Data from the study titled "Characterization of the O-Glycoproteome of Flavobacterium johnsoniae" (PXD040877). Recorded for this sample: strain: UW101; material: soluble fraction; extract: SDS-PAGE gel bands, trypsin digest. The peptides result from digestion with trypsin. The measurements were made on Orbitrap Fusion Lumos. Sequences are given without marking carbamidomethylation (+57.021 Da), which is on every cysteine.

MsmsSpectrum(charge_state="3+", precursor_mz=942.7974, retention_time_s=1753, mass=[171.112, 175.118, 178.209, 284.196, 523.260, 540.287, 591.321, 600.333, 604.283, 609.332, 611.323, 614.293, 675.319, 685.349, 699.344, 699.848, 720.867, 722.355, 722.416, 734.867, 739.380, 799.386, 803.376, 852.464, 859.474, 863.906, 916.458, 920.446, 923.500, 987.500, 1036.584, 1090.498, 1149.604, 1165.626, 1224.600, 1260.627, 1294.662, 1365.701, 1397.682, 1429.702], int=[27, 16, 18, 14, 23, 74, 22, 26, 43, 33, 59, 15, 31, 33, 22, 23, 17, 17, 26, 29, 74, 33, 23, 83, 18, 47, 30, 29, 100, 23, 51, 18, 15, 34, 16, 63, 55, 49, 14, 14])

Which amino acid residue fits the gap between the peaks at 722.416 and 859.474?
Delta = 137.058; match: histidine (H) (residue mass 137.059).

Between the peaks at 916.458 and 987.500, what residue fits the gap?
A difference of 71.042 is observed; it matches alanine (A), residue mass 71.037.

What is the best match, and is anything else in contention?
1. GILSTHLHSEGQHAEELALQAPGM(ox)GAR (99%)

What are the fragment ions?
171.11 b2 | 175.12 y1 | 284.20 b3 | 540.29 y6-CH4SO | 591.32 b6-H2O | 604.28 y6 | 609.33 b6 | 611.32 y7-CH4SO | 675.32 y7 | 699.34 b13(2+) | 699.85 b13(2+) iso1 | 722.42 b7 | 734.87 b14(2+) | 739.38 y8-CH4SO | 799.39 b15(2+) | 803.38 y8 | 852.46 y9-CH4SO | 859.47 b8 | 863.91 b16(2+) | 916.46 y9 | 920.45 b17(2+) | 923.50 y10-CH4SO | 987.50 y10 | 1036.58 y11-CH4SO | 1165.63 y12-CH4SO | 1260.63 b12 | 1294.66 y13-CH4SO | 1365.70 y14-CH4SO | 1397.68 b13 | 1429.70 y14

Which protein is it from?
Beta-ketoacyl-[acyl-carrier-protein] synthase III (fabH, A5FNC5), residues 179 to 205.

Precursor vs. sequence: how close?
The computed m/z is 942.8032; the error is therefore -6.2 ppm.

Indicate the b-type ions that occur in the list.
b2, b3, b6, b7, b8, b12, b13, b14, b15, b16 and b17.